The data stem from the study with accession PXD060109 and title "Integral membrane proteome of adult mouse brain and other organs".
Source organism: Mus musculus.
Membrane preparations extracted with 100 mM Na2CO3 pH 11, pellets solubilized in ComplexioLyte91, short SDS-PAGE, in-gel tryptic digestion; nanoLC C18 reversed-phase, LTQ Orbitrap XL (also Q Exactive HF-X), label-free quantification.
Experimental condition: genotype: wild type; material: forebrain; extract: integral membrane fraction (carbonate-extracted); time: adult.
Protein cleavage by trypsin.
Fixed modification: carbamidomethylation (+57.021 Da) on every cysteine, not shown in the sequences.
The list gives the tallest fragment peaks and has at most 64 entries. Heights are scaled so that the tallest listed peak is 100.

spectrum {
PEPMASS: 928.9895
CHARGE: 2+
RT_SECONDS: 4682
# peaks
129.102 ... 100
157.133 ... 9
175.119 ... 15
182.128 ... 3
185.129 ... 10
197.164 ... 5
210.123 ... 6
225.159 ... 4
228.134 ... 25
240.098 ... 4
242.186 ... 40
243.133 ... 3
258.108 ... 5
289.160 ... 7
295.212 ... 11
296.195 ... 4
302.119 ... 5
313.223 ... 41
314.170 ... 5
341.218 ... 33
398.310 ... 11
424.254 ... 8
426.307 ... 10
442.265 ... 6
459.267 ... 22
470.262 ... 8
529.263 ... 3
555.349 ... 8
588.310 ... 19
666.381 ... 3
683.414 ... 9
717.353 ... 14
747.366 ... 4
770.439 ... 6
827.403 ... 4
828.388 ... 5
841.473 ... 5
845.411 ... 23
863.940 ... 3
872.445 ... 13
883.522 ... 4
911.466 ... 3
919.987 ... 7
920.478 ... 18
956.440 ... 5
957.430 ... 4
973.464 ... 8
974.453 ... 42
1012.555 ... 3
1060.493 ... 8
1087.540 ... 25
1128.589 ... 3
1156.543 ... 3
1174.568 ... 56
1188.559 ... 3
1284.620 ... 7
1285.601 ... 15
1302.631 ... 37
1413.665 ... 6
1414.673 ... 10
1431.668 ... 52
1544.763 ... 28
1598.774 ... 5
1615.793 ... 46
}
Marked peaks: int AI-CO at 157.13, y1 at 175.12, int AI at 185.13, b2-NH3 at 225.16, int LN at 228.13, int EQ-H2O at 240.10, b2 at 242.19, int IE at 243.13, int EQ at 258.11, y2 at 289.16, b3-H2O at 295.21, b3-NH3 at 296.20, b3 at 313.22, int AIE at 314.17, a4 at 398.31, b4 at 426.31, b8++ at 442.27, y4 at 459.27, b5 at 555.35, y5 at 588.31, b6-NH3 at 666.38, b6 at 683.41, y6 at 717.35, b7 at 770.44, y7-H2O at 827.40, y7-NH3 at 828.39, y7 at 845.41, y15-NH3++ at 863.94, y15++ at 872.45, b8 at 883.52, precursor-H2O++ at 919.99, precursor-NH3++ at 920.48, y8-H2O at 956.44, y8-NH3 at 957.43, y8 at 974.45, y9 at 1087.54, y10 at 1174.57, y11-H2O at 1284.62, y11-NH3 at 1285.60, y11 at 1302.63, y12-H2O at 1413.67, y12 at 1431.67, y13 at 1544.76, y14-NH3 at 1598.77, y14 at 1615.79
Putative IDs:
#1 LKAIEQSIEQEEGLNR 0.99
Mods: none; Theoretical neutral mass: 1855.9640 Da; Precursor error: +0.3 ppm; Protein's organism: Mus musculus; Measured neutral mass: 1855.964 Da; Residues whose order the peaks leave open: G13-L14